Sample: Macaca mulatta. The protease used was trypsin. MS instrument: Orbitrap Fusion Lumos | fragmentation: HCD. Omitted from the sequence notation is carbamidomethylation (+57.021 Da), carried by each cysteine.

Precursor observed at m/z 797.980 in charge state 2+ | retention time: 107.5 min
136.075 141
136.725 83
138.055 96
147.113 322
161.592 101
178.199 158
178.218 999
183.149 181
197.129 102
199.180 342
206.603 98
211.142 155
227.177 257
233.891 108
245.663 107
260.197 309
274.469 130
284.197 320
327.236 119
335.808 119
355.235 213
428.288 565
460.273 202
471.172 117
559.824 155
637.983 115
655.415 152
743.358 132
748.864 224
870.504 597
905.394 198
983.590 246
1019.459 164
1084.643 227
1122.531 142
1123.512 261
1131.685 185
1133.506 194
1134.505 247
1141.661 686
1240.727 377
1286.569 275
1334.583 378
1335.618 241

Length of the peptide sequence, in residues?
Residues: 17.

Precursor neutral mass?
The neutral mass is 1593.945 Da, from (m/z − 1.00728) × 2.

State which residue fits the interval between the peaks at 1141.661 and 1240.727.
Here the gap is 99.066, a match for valine (V) with its residue mass of 99.068.

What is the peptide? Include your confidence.
1. IIGAVGTLGSANLPLAK (confidence 99%)

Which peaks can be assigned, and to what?
y1 = 147.113, y4 = 428.288, y6 = 655.415, y9 = 870.504, y10 = 983.590, y11 = 1084.643, y12 = 1141.661, y13 = 1240.727, b2 = 227.177, b3 = 284.197, b4 = 355.235, a2 = 199.180